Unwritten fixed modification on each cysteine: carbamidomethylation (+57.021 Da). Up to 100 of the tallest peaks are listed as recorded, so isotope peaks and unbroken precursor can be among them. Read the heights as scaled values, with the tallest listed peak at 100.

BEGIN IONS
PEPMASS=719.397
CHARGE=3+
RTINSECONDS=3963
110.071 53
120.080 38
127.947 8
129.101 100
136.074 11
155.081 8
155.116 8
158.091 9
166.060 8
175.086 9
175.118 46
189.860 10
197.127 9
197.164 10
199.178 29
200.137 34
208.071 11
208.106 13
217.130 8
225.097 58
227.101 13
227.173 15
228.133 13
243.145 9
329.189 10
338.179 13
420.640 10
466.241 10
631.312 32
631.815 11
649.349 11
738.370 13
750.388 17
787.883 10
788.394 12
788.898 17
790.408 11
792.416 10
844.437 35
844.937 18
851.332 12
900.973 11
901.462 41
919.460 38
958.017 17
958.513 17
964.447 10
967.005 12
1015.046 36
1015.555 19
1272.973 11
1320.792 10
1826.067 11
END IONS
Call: KNLLLVVDRADEAAW[+15.9949]LSAR
How sure: 35%
Competing matches: anything else [65%]
Observed mass: 2155.169 Da
Identified fragments: 175.12 y1+; 790.41 y7+; 919.46 y8+; 631.31 y11++; 738.37 y13++; 787.88 y14++; 844.44 y15++; 900.97 y16++; 243.15 b2+; 158.09 y1-NH3+; 901.46 y8-H2O+; 631.82 y11++ 13C; 844.94 y15++ 13C

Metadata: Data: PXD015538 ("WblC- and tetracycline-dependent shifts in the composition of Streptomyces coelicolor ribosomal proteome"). The sample was obtained from Streptomyces coelicolor A3(2). Sample conditions: strain: A3(2); material: 70S ribosome fraction; genotype: wild type; treatment: untreated. Digestion was done with trypsin. Spectra were recorded on Q Exactive using HCD fragmentation.